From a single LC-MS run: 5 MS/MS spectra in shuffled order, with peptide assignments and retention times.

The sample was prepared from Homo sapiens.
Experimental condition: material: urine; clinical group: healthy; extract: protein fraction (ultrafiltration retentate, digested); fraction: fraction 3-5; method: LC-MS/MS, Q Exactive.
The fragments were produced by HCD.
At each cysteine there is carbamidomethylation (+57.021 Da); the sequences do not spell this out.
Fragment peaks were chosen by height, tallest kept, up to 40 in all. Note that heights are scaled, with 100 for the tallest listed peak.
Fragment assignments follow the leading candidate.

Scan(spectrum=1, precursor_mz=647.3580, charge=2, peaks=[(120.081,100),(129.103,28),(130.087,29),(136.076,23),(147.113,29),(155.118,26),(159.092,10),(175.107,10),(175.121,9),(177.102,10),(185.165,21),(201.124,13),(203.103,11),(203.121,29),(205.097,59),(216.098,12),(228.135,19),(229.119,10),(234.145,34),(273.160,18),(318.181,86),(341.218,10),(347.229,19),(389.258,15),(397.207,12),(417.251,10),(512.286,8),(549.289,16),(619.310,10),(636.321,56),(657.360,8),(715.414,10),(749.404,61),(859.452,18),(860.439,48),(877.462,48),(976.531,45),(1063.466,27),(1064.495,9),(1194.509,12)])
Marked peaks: imm F (120.081), y1-18 (129.103), y1-17 (130.087), y1 (147.113), a2 (177.102), int(LS) (201.124), b2 (205.097), int(VQ) (228.135), int(DL) (229.119), y2 (234.145), b3 (318.181), int(LVQ) (341.218), y3 (347.229), a4 (389.258), b4 (417.251), y5 (549.289), y6 (636.321), y7 (749.404), y8-18 (859.452), y8-17 (860.439), y8 (877.462), y9 (976.531)
Assignment: FGLVQLSSDLSK
Conf.: 99%
Other contenders: nothing close
Recorded at 39.2 min

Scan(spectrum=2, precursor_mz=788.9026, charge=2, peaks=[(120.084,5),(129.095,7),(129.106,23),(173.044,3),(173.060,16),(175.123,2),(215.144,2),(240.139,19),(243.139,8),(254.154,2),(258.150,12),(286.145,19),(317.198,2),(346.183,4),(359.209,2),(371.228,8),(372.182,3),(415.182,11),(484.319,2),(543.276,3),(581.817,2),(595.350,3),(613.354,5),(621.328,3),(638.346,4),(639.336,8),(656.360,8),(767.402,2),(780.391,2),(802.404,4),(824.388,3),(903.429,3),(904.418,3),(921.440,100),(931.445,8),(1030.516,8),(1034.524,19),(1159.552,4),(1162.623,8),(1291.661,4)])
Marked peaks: y3 (346.183), int(IEK) (371.228), b3 (415.182), b4 (543.276), y10(2+) (581.817), b5-18 (638.346), b5-17 (639.336), b5 (656.360), p-17(2+) (780.391), y7 (824.388), y8-18 (903.429), y8-17 (904.418), y8 (921.440), y9 (1034.524), y10 (1162.623), y11 (1291.661)
Assignment: (+43.01)-EIEKIPTTFENGR
Conf.: 99%
Other contenders: nothing close
Recorded at 33.3 min

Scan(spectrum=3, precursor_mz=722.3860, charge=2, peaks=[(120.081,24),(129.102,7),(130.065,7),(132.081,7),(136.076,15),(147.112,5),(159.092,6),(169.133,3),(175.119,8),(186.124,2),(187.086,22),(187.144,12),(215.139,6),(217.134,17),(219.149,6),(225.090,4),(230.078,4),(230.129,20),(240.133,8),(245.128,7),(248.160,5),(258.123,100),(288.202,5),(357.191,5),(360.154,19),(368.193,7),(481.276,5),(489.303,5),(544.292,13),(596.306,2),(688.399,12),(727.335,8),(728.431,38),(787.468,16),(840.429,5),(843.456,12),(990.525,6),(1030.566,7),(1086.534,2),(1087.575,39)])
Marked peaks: imm F (120.081), y1-18 (129.102), y1 (147.112), imm W (159.092), int(IT-28) (187.144), int(IT) (215.139), int(PF-28) (217.134), a2 (230.129), int(PAA) (240.133), int(PF) (245.128), y2 (248.160), b2 (258.123), b3 (357.191), int(PFD) (360.154), int(PAAQ) (368.193), int(PAAQI) (481.276), y4 (489.303), y10(2+) (544.292), y7 (728.431), y8 (843.456), y9 (990.525), y10 (1087.575)
Assignment: AWVPFDPAAQITK
Conf.: 99%
Other contenders: nothing close
Recorded at 40.3 min

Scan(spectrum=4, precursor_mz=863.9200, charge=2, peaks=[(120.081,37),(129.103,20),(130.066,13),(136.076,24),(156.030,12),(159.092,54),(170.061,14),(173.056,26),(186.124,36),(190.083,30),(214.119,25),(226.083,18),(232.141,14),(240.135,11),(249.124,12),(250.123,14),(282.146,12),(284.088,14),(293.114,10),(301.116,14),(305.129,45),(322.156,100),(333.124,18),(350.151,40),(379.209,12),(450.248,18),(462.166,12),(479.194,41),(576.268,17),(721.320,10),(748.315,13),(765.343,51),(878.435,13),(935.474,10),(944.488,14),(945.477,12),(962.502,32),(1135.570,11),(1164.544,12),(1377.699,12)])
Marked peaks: imm F (120.081), imm Y (136.076), imm W (159.092), y2-17 (173.056), y2 (190.083), int(TF) (249.124), int(YE) (293.114), y3-18 (301.116), a2 (322.156), b2 (350.151), b3 (479.194), int(PTTFE) (576.268), b5 (721.320), y7-17 (748.315), y7 (765.343), y8 (878.435), b7-18 (944.488), b7-17 (945.477), b7 (962.502), y10 (1135.570), y12 (1377.699)
Assignment: WYEIEKIPTTFENG
Conf.: 99%
Other contenders: nothing close
Probably mixed in: NVVDGQPFTNWYDNGSNQVAFGR [z=3] - b2 (214.119), y2 (232.141), y3 (379.209), y4 (450.248), y9 (935.474), y11 (1164.544)
Recorded at 39.0 min

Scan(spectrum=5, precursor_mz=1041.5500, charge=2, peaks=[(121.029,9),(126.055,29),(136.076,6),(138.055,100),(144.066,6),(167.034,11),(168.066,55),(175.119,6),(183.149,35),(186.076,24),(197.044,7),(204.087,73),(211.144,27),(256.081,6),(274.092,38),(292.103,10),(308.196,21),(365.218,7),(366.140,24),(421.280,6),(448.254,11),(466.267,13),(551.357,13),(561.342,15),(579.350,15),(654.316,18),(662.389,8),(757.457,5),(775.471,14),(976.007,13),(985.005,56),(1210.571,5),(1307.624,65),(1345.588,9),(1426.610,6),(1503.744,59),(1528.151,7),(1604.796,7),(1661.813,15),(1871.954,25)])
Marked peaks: imm Y (136.076), y1 (175.119), a2 (183.149), b2 (211.144), b3 (308.196), int(PPLG) (365.218), b4 (421.280), int(PPLGT) (466.267), a6 (551.357), b6-18 (561.342), b6 (579.350), y11(2+) (654.316), b8-18 (757.457), b8 (775.471), y18-18(2+) (976.007), y18(2+) (985.005), y10 (1210.571), y11 (1307.624), y13 (1503.744), y14 (1604.796), y15 (1661.813), y17 (1871.954)
Assignment: LPPLGTPVPPALYCQATMR
Conf.: 99%
Other contenders: nothing close
Recorded at 39.5 min